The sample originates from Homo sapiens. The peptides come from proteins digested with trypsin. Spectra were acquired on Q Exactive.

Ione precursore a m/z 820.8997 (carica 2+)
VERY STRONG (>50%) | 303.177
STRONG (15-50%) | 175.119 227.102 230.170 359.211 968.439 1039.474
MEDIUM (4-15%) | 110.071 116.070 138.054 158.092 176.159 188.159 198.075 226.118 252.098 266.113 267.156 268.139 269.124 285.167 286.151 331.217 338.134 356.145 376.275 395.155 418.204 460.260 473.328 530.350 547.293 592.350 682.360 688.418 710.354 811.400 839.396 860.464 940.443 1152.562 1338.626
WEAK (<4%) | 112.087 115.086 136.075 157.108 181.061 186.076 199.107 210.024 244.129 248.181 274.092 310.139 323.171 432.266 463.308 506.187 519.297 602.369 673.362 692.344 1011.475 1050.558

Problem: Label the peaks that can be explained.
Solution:
mz,ion
175.119,y_1
303.177,y_2
418.204,y_3
673.362,y_6
359.211,b_1
460.260,b_2
547.293,b_3
710.354,b_4
839.396,b_5
968.439,b_6
1039.474,b_7
1152.562,b_8
1338.626,b_10
157.108,y_1-H2O
158.092,y_1-NH3
285.167,y_2-H2O
286.151,y_2-NH3
692.344,b_4-H2O
331.217,a_1
432.266,a_2
519.297,a_3
682.360,a_4
811.400,a_5
940.443,a_6
1011.475,a_7
112.087,imm R-NH3
136.075,imm Y
230.170,tag ion

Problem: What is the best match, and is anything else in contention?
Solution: (tmt)-ETSYEEALAN(deam)QR
Certainty: secure

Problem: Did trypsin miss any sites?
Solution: The peptide contains none.

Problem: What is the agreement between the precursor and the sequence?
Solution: Computed m/z 820.9019, giving -2.7 ppm error.

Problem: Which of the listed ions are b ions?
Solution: b1, b2, b3, b4, b5, b6, b7, b8 and b10.